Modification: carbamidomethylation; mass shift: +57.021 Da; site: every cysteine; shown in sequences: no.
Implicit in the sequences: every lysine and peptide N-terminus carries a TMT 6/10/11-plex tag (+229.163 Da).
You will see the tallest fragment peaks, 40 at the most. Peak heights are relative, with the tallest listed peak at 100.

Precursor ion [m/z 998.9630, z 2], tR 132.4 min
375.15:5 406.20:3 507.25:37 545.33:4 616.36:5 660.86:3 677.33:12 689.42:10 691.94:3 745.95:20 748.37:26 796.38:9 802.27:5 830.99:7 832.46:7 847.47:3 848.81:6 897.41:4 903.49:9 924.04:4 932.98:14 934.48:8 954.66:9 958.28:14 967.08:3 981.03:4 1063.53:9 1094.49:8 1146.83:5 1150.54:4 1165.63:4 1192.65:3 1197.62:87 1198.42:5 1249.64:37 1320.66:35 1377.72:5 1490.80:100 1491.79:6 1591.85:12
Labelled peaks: y4+ 406.20, y5+ 507.25, y7+ 677.33, y8+ 748.37, y9+ 847.47, y10+ 934.48, y11+ 1094.49, y12+ 1165.63, b5+ 832.46, b6+ 903.49, b7+ 1063.53, b8+ 1150.54, b9+ 1249.64, b10+ 1320.66, b11+ 1377.72, b12+ 1490.80, b13+ 1591.85, b12+ M+1 1491.79
Possible peptides: {"LNEDMACSVAGITSDAN": "very strong"}
Modified residues: only the fixed ones
Formula: C77[13C]4H134N21[15N]O32S2
Calculated monoisotopic mass: 1995.9080 Da
Bonds covered: 9 of 16
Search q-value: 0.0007
Source protein: Proteasome subunit alpha type-4 (PSMA4, P25789)
Observed mass: 1995.911 Da
Peptide ends: one end was not made by the enzyme
Residues the ladder does not order: L1-M5, S14-N17

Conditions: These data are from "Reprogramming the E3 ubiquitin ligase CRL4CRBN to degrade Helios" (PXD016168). Organism(s): Homo sapiens. Sample conditions: run type: fraction series; strain: Jurkat; material: cells; health: T-cell acute lymphoblastic leukemia cell line; time: 4 hours; tmt channels: vehicle (DMSO) x3, ALV1 1 µM, ALV2 1 µM; fraction: 15. Protein digestion was performed with trypsin. The measurements used Orbitrap Fusion Lumos as the mass spectrometer and CID for fragmentation. Fragment m/z values are accurate only to about 0.5.